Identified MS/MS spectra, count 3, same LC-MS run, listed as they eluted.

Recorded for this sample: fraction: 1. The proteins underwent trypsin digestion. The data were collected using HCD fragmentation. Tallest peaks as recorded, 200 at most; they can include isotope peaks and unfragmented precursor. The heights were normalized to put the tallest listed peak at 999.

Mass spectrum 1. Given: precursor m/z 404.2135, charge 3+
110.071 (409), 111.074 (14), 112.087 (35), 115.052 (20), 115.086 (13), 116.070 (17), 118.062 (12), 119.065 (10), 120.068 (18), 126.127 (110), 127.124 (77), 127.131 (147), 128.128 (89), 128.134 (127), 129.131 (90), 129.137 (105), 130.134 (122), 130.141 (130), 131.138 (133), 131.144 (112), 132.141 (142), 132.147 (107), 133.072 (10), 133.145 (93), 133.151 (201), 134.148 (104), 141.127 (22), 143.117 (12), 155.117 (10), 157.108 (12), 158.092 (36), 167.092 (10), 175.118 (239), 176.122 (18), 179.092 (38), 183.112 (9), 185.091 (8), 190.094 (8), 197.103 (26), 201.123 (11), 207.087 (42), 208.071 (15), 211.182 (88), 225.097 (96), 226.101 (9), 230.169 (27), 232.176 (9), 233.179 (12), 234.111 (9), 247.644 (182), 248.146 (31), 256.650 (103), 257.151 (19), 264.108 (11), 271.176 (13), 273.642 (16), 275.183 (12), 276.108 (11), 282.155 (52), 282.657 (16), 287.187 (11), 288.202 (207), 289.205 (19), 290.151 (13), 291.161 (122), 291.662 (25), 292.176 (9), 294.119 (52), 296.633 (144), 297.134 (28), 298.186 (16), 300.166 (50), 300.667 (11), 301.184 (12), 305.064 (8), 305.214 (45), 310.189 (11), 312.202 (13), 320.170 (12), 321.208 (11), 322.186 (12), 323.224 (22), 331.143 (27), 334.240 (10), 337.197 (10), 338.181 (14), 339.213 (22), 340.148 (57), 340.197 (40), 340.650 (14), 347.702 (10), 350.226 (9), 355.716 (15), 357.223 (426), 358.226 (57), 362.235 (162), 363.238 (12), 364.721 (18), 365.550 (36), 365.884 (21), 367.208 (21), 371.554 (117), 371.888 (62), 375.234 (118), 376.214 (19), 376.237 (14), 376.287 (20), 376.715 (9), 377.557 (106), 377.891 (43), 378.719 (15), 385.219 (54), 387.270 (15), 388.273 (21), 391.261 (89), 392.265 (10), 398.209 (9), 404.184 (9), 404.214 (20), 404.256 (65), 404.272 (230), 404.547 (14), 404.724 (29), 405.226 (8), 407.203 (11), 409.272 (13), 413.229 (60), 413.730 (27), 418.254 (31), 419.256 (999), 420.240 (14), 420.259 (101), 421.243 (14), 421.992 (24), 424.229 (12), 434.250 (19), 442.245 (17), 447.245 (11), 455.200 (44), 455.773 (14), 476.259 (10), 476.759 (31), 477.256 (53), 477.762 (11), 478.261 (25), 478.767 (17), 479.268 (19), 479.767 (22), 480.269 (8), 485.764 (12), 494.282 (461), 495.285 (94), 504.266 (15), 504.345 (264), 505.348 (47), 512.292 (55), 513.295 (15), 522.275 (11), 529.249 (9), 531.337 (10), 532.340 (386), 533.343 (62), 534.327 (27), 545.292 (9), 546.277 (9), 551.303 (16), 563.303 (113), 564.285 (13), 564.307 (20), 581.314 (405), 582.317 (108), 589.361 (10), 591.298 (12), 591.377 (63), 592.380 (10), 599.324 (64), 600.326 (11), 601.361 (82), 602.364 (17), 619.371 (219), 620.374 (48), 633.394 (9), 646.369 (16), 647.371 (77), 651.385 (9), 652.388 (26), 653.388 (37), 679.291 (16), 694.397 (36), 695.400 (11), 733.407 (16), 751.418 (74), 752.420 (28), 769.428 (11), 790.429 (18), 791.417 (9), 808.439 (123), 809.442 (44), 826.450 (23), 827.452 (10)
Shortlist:
1) (tmtpro)-GGLSHS(ph)LR | 0.99
Calculated mass: 1209.6192 Da
Cleavages seen: 7 of 7
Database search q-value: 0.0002
Precursor neutral mass: 1209.619 Da
Interpreted peaks: imm H = 110.07 | imm H iso1 = 111.07 | imm R-17 = 112.09 | tag reporter = 126.13 | tag reporter = 127.12 | tag reporter = 127.13 | tag reporter = 128.13 | tag reporter = 128.13 | tag reporter = 129.13 | tag reporter = 129.14 | tag reporter = 130.13 | tag reporter = 130.14 | tag reporter = 131.14 | tag reporter = 131.14 | tag reporter = 132.14 | tag reporter = 132.15 | tag reporter = 133.15 | tag reporter = 133.15 | tag reporter = 134.15 | y_1-18 = 157.11 | y_1-17 = 158.09 | y_1 = 175.12 | y_1 iso1 = 176.12 | internal LS-18 = 183.11 | internal SH-28 = 197.10 | internal LS = 201.12 | internal SH-18 = 207.09 | internal SH = 225.10 | internal SH iso1 = 226.10 | y_4-98(2+) = 247.64 | y_4-98(2+) iso1 = 248.15 | y_2-17 = 271.18 | y_2 = 288.20 | y_2 iso1 = 289.21 | y_5-98(2+) = 291.16 | y_5-98(2+) iso1 = 291.66 | y_4(2+) = 296.63 | y_4(2+) iso1 = 297.13 | internal HS(ph) = 305.06 | cleaved tag = 305.21 | internal LSH-18 = 320.17 | y_5-18(2+) = 331.14 | a_1 = 334.24 | internal LSH = 338.18 | y_5(2+) = 340.15 | y_5(2+) iso1 = 340.65 | y_6-98(2+) = 347.70 | y_3-98 = 357.22 | y_3-98 iso1 = 358.23 | b_1 = 362.24 | b_1 iso1 = 363.24 | precursor-98(3+) = 371.55 | precursor-98(3+) iso1 = 371.89 | y_7-98(2+) = 376.21 | y_7-98(2+) iso1 = 376.72 | b_5(2+) = 378.72 | a_2 = 391.26 | a_2 iso1 = 392.27 | precursor-18(3+) = 398.21 | precursor(3+) = 404.21 | precursor(3+) iso1 = 404.55 | b_6-98(2+) = 413.23 | b_6-98(2+) iso1 = 413.73 | b_2 = 419.26 | b_2 iso1 = 420.26 | y_3 = 455.20 | y_4-98 = 494.28 | y_4-98 iso1 = 495.29 | a_3 = 504.35 | a_3 iso1 = 505.35 | b_3 = 532.34 | b_3 iso1 = 533.34 | y_5-98 = 581.31 | y_5-98 iso1 = 582.32 | a_4 = 591.38 | a_4 iso1 = 592.38 | b_4-18 = 601.36 | b_4-18 iso1 = 602.36 | b_4 = 619.37 | b_4 iso1 = 620.37 | y_5 = 679.29 | y_6-98 = 694.40 | y_6-98 iso1 = 695.40 | y_7-98 = 751.42 | y_7-98 iso1 = 752.42

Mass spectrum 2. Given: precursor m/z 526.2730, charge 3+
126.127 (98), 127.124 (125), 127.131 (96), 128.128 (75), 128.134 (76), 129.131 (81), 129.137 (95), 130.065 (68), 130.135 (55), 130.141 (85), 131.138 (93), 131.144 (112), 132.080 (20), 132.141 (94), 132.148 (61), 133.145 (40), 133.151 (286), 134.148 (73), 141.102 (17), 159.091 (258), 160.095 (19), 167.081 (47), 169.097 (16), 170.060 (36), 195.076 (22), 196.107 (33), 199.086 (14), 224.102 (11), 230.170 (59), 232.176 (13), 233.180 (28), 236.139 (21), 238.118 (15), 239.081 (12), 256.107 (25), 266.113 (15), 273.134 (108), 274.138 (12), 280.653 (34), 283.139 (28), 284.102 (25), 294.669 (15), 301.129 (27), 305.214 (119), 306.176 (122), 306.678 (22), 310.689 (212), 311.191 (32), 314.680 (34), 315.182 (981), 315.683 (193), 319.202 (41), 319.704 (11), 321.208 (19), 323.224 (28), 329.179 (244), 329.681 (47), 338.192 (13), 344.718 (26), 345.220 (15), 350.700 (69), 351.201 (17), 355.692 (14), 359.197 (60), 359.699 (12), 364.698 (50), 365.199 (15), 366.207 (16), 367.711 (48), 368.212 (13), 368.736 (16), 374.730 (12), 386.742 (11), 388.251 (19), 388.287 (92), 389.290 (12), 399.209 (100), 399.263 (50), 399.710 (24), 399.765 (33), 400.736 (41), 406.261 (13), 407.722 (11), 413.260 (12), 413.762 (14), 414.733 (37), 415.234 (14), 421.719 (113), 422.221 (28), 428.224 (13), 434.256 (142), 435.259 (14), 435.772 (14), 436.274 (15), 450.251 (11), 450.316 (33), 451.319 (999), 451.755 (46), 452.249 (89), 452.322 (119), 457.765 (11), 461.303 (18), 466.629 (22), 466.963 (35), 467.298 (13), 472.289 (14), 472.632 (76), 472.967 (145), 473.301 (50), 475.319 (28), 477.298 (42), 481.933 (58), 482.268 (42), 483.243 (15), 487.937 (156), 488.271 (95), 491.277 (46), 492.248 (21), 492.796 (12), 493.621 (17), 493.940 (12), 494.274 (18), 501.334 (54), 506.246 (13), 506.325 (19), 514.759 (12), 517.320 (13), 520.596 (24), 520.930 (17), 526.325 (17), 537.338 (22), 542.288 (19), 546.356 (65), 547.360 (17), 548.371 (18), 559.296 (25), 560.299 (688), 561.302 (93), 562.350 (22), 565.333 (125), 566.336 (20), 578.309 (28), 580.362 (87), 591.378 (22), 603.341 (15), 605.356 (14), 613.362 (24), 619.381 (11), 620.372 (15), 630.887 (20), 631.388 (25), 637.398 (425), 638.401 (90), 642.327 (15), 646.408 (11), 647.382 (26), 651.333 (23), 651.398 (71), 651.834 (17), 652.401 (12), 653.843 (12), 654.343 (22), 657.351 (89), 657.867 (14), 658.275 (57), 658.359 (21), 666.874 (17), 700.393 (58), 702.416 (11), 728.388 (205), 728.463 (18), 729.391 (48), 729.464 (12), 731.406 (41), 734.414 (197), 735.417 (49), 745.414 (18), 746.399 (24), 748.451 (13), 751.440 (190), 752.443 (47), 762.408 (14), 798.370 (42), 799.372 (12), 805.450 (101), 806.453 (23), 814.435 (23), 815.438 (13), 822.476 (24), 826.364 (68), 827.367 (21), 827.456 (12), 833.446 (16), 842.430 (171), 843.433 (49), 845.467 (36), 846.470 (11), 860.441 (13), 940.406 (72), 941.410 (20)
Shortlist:
1) (tmtpro)-EGS(ph)PANWK(tmtpro) | 0.99
Calculated mass: 1575.7944 Da
Cleavages seen: 7 of 7
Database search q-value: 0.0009
Precursor neutral mass: 1575.797 Da
Interpreted peaks: tag reporter = 126.13 | tag reporter = 127.12 | tag reporter = 127.13 | tag reporter = 128.13 | tag reporter = 128.13 | tag reporter = 129.13 | tag reporter = 129.14 | tag reporter = 130.14 | tag reporter = 130.14 | tag reporter = 131.14 | tag reporter = 131.14 | tag reporter = 132.14 | tag reporter = 132.15 | tag reporter = 133.15 | tag reporter = 133.15 | tag reporter = 134.15 | internal PA-28 = 141.10 | imm W = 159.09 | imm W iso1 = 160.10 | internal PA = 169.10 | internal NW-28 = 273.13 | internal NW-28 iso1 = 274.14 | internal PAN = 283.14 | internal NW = 301.13 | cleaved tag = 305.21 | y_2-17(2+) = 310.69 | y_2-17(2+) iso1 = 311.19 | y_2(2+) = 319.20 | y_2(2+) iso1 = 319.70 | y_3-17(2+) = 367.71 | y_3-17(2+) iso1 = 368.21 | a_1 = 406.26 | b_1 = 434.26 | b_1 iso1 = 435.26 | y_1 = 451.32 | y_5-17(2+) = 451.76 | y_1 iso1 = 452.32 | b_2 = 491.28 | precursor-17(3+) = 520.60 | precursor-17(3+) iso1 = 520.93 | b_3-98 = 560.30 | b_3-98 iso1 = 561.30 | y_2-17 = 620.37 | y_2 = 637.40 | y_2 iso1 = 638.40 | b_4-98 = 657.35 | b_3 = 658.28 | b_4-98 iso1 = 658.36 | b_5-98 = 728.39 | b_5-98 iso1 = 729.39 | y_3-17 = 734.41 | y_3-17 iso1 = 735.42 | y_3 = 751.44 | y_3 iso1 = 752.44 | a_5 = 798.37 | a_5 iso1 = 799.37 | y_4-17 = 805.45 | y_4-17 iso1 = 806.45 | y_4 = 822.48 | b_5 = 826.36 | b_5 iso1 = 827.37 | b_6-98 = 842.43 | b_6-98 iso1 = 843.43 | b_6 = 940.41 | b_6 iso1 = 941.41

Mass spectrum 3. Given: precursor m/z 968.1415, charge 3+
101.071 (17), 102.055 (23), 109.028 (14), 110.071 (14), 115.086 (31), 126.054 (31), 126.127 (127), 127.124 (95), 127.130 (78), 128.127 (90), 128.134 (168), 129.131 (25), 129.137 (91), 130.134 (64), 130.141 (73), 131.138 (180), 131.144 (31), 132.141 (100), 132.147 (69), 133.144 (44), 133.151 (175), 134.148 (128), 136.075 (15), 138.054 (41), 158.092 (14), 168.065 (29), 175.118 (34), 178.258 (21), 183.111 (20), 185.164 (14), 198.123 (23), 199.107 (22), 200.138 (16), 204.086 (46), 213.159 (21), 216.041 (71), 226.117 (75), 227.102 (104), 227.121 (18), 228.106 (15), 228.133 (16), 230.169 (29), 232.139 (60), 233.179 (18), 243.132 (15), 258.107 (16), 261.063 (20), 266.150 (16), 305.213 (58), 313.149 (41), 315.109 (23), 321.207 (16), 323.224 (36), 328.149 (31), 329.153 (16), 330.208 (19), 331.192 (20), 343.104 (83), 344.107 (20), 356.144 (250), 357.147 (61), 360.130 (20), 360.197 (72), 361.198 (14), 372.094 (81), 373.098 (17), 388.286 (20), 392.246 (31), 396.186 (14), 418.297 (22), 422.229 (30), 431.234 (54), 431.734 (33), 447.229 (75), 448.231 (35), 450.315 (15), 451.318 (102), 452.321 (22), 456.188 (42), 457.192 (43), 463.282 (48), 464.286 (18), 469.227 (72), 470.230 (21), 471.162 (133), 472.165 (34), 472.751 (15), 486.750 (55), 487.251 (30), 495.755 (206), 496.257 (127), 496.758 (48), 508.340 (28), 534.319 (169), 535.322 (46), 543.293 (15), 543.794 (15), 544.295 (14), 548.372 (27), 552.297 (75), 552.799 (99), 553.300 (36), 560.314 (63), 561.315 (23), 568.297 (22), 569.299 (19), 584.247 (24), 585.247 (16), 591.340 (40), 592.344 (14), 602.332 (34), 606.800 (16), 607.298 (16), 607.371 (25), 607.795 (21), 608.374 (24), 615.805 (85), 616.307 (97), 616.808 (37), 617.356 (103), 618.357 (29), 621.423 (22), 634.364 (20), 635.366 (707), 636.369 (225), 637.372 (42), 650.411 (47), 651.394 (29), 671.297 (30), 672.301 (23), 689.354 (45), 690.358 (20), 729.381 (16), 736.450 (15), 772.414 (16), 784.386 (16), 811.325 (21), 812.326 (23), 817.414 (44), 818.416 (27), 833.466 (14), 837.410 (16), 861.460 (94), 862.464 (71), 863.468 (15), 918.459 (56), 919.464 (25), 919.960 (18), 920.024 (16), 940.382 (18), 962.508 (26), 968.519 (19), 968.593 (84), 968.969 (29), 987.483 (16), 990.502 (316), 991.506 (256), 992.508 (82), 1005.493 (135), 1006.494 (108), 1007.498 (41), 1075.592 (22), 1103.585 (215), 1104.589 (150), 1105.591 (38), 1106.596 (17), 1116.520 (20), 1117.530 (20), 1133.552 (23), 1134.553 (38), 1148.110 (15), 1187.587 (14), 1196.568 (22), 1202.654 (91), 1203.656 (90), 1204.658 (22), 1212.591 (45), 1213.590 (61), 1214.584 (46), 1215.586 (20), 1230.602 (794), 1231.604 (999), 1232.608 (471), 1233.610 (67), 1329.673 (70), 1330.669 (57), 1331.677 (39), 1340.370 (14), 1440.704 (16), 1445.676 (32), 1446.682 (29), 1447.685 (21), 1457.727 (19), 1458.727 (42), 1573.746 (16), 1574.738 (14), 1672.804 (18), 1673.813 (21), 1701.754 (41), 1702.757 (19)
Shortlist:
1) (tmtpro)-SAATPEELVY(ph)QVPQSTQELSGAGR | 0.99
Calculated mass: 2901.4082 Da
Cleavages seen: 21 of 23
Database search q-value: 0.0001
Precursor neutral mass: 2901.403 Da
Interpreted peaks: imm Q = 101.07 | imm E = 102.06 | tag reporter = 126.13 | tag reporter = 127.12 | tag reporter = 127.13 | tag reporter = 128.13 | tag reporter = 128.13 | tag reporter = 129.13 | tag reporter = 129.14 | tag reporter = 130.13 | tag reporter = 130.14 | tag reporter = 131.14 | tag reporter = 131.14 | tag reporter = 132.14 | tag reporter = 132.15 | tag reporter = 133.14 | tag reporter = 133.15 | tag reporter = 134.15 | imm Y = 136.08 | y_1-17 = 158.09 | y_1 = 175.12 | internal LV-28 = 185.16 | internal PQ-28 = 198.12 | internal TP = 199.11 | internal QV-28 = 200.14 | internal LV = 213.16 | imm Y(ph) = 216.04 | internal PQ = 226.12 | internal PE = 227.10 | internal PQ iso1 = 227.12 | internal PE iso1 = 228.11 | internal QV = 228.13 | y_2 = 232.14 | internal EL = 243.13 | internal QE = 258.11 | cleaved tag = 305.21 | internal PQS = 313.15 | internal VY(ph)-28 = 315.11 | internal TPE = 328.15 | internal TPE iso1 = 329.15 | internal VY(ph) = 343.10 | internal VY(ph) iso1 = 344.11 | internal PEE = 356.14 | internal PEE iso1 = 357.15 | y_4 = 360.20 | y_4 iso1 = 361.20 | internal Y(ph)Q = 372.09 | internal Y(ph)Q iso1 = 373.10 | b_1 = 392.25 | y_5 = 447.23 | y_5 iso1 = 448.23 | internal LVY(ph) = 456.19 | internal TPEE = 457.19 | b_2 = 463.28 | b_2 iso1 = 464.29 | internal PEEL = 469.23 | internal PEEL iso1 = 470.23 | internal VY(ph)Q = 471.16 | internal VY(ph)Q iso1 = 472.17 | b_3 = 534.32 | b_3 iso1 = 535.32 | y_6 = 560.31 | y_6 iso1 = 561.32 | internal PEELV = 568.30 | internal LVY(ph)Q = 584.25 | internal LVY(ph)Q iso1 = 585.25 | y_12-18(2+) = 606.80 | y_12-17(2+) = 607.30 | a_4 = 607.37 | y_12-17(2+) iso1 = 607.80 | y_12(2+) = 615.81 | y_12(2+) iso1 = 616.31 | y_12(2+) iso2 = 616.81 | b_4-18 = 617.36 | b_4-18 iso1 = 618.36 | b_4 = 635.37 | b_4 iso1 = 636.37 | b_4 iso2 = 637.37 | internal PQSTQE = 671.30 | internal PQSTQE iso1 = 672.30 | y_7 = 689.35 | y_7 iso1 = 690.36 | internal PEELVY(ph) = 811.33 | y_8 = 817.41 | y_8 iso1 = 818.42 | a_6 = 833.47 | b_6 = 861.46 | b_6 iso1 = 862.46 | b_6 iso2 = 863.47 | y_9 = 918.46 | y_9 iso1 = 919.46 | a_7 = 962.51 | y_10-18 = 987.48 | b_7 = 990.50 | b_7 iso1 = 991.51 | b_7 iso2 = 992.51 | y_10 = 1005.49 | y_10 iso1 = 1006.49 | y_10 iso2 = 1007.50 | a_8 = 1075.59 | b_8 = 1103.59 | b_8 iso1 = 1104.59 | b_8 iso2 = 1105.59 | b_8 iso3 = 1106.60 | y_11-17 = 1116.52 | y_11-17 iso1 = 1117.53 | y_11 = 1133.55 | b_9 = 1202.65 | b_9 iso1 = 1203.66 | b_9 iso2 = 1204.66 | y_12-18 = 1212.59 | y_12-18 iso1 = 1213.59 | y_12-18 iso2 = 1214.58 | y_12-18 iso3 = 1215.59 | y_12 = 1230.60 | y_12 iso1 = 1231.60 | y_12 iso2 = 1232.61 | y_12 iso3 = 1233.61 | y_13 = 1329.67 | y_13 iso1 = 1330.67 | y_13 iso2 = 1331.68 | y_14-17 = 1440.70 | b_10 = 1445.68 | b_10 iso1 = 1446.68 | b_10 iso2 = 1447.69 | y_14 = 1457.73 | b_11 = 1573.75 | b_11 iso1 = 1574.74 | b_12 = 1672.80 | b_12 iso1 = 1673.81